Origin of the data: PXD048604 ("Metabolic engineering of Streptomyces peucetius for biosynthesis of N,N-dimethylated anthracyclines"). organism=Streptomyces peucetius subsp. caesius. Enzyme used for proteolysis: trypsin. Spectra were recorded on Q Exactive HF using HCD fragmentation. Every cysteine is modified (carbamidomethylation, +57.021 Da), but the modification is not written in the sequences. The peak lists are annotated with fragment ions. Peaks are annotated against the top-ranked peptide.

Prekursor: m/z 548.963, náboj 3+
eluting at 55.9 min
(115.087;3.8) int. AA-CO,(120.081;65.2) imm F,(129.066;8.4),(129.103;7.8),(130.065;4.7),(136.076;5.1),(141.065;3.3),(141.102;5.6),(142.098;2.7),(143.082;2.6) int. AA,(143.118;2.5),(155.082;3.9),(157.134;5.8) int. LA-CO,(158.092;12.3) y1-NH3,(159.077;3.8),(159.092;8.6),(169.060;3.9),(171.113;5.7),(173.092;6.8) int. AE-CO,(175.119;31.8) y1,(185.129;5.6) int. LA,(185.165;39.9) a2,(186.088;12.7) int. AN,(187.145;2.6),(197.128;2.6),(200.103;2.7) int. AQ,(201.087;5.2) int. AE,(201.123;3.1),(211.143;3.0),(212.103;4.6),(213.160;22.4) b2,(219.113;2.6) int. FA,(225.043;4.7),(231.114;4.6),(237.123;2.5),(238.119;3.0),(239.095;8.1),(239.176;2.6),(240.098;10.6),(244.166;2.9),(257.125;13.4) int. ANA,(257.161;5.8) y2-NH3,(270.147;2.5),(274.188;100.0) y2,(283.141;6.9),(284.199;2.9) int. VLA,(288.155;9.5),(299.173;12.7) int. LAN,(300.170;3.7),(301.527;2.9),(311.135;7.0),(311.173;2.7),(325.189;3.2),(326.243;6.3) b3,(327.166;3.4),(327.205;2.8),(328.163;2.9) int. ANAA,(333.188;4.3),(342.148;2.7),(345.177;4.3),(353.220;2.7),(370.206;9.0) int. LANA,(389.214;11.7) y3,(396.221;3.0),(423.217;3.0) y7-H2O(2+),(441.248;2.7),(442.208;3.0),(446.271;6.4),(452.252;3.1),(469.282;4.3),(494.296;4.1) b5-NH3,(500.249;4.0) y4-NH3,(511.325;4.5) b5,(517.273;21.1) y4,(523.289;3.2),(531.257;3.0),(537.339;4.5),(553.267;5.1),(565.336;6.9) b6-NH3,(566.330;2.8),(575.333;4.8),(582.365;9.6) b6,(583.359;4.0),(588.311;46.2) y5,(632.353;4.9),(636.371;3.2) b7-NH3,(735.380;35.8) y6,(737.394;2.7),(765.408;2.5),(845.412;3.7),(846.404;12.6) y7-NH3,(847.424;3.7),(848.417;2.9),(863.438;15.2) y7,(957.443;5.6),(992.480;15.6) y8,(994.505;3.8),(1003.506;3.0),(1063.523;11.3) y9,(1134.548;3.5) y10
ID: IVLANAAEQFAQDVR (0.99)
Elemental formula: C72H117N21O23 | Theoretical neutral mass: 1643.8631 Da | Share of listed intensity explained: 69% | Bonds covered: 12 of 14 | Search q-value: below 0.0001 | Precursor neutral mass: 1643.867 Da | Residues the ladder does not order: I1-V2, A4-N5